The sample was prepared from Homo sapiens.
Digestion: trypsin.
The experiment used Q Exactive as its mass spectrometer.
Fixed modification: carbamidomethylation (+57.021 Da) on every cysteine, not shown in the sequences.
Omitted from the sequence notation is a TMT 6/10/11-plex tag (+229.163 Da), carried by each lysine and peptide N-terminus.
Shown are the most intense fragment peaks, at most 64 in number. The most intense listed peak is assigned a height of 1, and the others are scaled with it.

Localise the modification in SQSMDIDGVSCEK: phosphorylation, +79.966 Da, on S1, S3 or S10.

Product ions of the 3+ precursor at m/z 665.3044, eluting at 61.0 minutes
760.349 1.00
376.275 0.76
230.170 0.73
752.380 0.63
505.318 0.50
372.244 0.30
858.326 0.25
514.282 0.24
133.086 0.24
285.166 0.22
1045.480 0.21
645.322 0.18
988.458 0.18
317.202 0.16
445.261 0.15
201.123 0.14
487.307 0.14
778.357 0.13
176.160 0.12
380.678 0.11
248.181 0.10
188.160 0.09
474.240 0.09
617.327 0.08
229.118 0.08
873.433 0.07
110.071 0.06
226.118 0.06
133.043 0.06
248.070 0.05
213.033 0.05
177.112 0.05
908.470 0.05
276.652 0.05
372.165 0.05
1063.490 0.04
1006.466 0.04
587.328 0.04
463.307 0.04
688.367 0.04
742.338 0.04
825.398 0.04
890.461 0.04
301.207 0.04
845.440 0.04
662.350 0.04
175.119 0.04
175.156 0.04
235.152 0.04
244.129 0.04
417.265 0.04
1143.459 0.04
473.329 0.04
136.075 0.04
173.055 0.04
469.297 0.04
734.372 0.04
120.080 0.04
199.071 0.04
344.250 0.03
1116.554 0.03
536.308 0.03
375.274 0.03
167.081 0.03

Fits S3, not S1: b(1) at 317.202 and b(2) at 445.261. Localization to S3 is in line with y(4) at 752.380, b(5) at 858.326 and y(6) at 908.470; localization to S10 is not. Modification site S3, peptide SQS(+79.97)MDIDGVSCEK.

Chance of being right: 0.99
Peak annotations: y(1) at 376.275, y(2) at 505.318, y(4) at 752.380, y(6) at 908.470, b(1) at 317.202, b(2) at 445.261, b(5) at 858.326, b(8) at 1143.459, y(2)-H2O at 487.307, y(4)-H2O at 734.372, y(6)-H2O at 890.461, y(7)-NH3 at 1006.466, b(3)-H3PO4 at 514.282, b(4)-H3PO4 at 645.322, b(5)-H3PO4 at 760.349, b(6)-H3PO4 at 873.433, b(7)-H3PO4 at 988.458, b(8)-H3PO4 at 1045.480, a(2) at 417.265, int. DG at 173.055, int. DI-CO at 201.123, int. GVS-H2O at 226.118, int. DI at 229.118, int. GVS at 244.129, int. SC at 248.070, imm. C(cam) at 133.043, whole tag at 230.170